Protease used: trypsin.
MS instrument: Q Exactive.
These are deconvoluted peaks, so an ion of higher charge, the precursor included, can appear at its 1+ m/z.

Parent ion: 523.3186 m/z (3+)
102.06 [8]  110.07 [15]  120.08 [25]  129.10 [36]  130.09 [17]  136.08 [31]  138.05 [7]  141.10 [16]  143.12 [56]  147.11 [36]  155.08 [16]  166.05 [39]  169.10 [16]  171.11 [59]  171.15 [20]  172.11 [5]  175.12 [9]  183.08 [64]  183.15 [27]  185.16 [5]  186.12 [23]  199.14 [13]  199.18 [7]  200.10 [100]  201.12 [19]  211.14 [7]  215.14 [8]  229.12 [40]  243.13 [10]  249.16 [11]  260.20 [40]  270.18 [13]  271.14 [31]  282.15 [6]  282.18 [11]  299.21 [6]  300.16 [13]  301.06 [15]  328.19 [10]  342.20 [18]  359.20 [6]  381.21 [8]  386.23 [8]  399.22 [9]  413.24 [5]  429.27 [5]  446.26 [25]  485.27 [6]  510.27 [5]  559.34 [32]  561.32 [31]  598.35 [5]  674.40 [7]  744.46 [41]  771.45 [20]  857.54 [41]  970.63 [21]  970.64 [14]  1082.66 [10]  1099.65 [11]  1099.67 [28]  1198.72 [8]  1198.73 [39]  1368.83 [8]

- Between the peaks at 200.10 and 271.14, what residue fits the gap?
  The spacing comes out at 71.04. That corresponds to alanine (A), residue mass 71.04.

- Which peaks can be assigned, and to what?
  147.11 is y1 +K, 260.20 is y2 +L, 446.26 is y4 +GE, 559.34 is y5 +L, 744.46 is y6 +K[+57.0215], 857.54 is y7 +I, 429.27 is y7(2+), 970.63 is y8 +L, 1099.67 is y9 +E, 1198.73 is y10 +V, 1368.83 is y12 +AV, 200.10 is b2 +AQ, 271.14 is b3 +A, 129.10 is y1-18, 130.09 is y1-17, 183.08 is b2-17, 172.11 is a2, 143.12 is internal-AV-28, 171.11 is internal-AV, 171.15 is internal-VV-28, 199.14 is internal-VV, 201.12 is internal-VE-28, 215.14 is internal-EL-28, 229.12 is internal-VE, 243.13 is internal-EL, 270.18 is internal-AVV, 299.21 is internal-IK[+57.0215], 300.16 is internal-LGE, 328.19 is internal-VVE, 399.22 is internal-AVVE, 413.24 is internal-LGEL, 485.27 is internal-K[+57.0215]LGE, 102.06 is immonium E

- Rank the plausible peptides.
  1) AQAVVELIK[+57.0215]LGELK 0.90

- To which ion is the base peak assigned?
  The peak at m/z 200.10 belongs to b2, i.e. the first 2 residues (AQ), charge 1+.

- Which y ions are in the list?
  y1, y2, y4, y5, y6, y7, y8, y9, y10 and y12.

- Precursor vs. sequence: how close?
  The error is -0.3 ppm, given a calculated m/z of 523.3188.